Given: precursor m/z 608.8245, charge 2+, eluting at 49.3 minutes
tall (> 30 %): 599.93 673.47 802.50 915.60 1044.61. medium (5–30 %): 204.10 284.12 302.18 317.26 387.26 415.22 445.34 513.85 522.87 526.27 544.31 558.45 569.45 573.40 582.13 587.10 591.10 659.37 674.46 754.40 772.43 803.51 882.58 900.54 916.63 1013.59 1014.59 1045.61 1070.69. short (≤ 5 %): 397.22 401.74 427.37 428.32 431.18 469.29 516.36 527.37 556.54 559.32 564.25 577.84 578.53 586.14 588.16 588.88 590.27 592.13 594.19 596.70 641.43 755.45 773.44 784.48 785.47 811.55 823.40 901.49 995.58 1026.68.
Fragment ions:
204.10 y2 +GK
317.26 y3 +L
445.34 y4 +Q
558.45 y5 +L
673.47 y6 +D
802.50 y7 +E
401.74 y7^2
915.60 y8 +I
1044.61 y9 +E
522.87 y9^2
573.40 y10^2 +T
302.18 b3 +ATE
415.22 b4 +I
544.31 b5 +E
659.37 b6 +D
772.43 b7 +L
900.54 b8 +Q
1013.59 b9 +L
1070.69 b10 +G
427.37 y4-H2O
428.32 y4-NH3
784.48 y7-H2O
785.47 y7-NH3
1026.68 y9-H2O
513.85 y9-H2O^2
284.12 b3-H2O
397.22 b4-H2O
526.27 b5-H2O
641.43 b6-H2O
754.40 b7-H2O
882.58 b8-H2O
995.58 b9-H2O
387.26 a4
516.36 a5
599.93 prec-H2O^2
527.37 b5-H2O M+1
559.32 y5 M+1
674.46 y6 M+1
755.45 b7-H2O M+1
773.44 b7 M+1
803.51 y7 M+1
901.49 b8 M+1
916.63 y8 M+1
1014.59 b9 M+1
1045.61 y9 M+1
Candidate peptides:
1. ATEIEDLQLGK	confident, 99%
PTMs: none
Calculated monoisotopic mass: 1215.6347 Da
Explained intensity: 88%
Measured neutral mass: 1215.634 Da
Residues whose order the peaks leave open: none

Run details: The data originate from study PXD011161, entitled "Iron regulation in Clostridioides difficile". The sample under study is from Clostridioides difficile 050-P50-2011. The sample: material: cells (cytoplasmic proteome); genotype: wild type; treatment: high iron; dose: 15 µM iron; time: exponential growth phase; medium: Clostridium difficile minimal medium (CDMM). Digestion: trypsin. The mass spectrometer used was LTQ Orbitrap Elite, with CID as the fragmentation method. Fragment tolerance: 0.5 m/z.